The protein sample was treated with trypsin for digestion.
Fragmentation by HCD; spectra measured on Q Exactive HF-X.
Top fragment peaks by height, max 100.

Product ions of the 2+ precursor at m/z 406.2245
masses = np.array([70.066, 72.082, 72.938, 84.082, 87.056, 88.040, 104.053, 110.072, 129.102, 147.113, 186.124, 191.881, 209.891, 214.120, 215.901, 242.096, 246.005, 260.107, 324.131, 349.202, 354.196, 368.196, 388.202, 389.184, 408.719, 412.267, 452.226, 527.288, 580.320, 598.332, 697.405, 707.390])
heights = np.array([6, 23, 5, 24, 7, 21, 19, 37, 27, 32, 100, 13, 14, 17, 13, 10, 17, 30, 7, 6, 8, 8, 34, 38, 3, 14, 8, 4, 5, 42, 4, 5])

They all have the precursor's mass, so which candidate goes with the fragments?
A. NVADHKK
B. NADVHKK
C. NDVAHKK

A, that is, NVADHKK.

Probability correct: 0.99
Explained peaks: 147.113 y1 | 412.267 y3 | 527.288 y4 | 598.332 y5 | 697.405 y6 | 349.202 y6(2+) | 214.120 b2 | 129.102 y1-H2O | 580.320 y5-H2O | 87.056 a1 | 186.124 a2 | 324.131 internal ADH | 452.226 internal ADHK | 72.082 V immonium | 84.082 K-NH3 immonium | 88.040 D immonium | 110.072 H immonium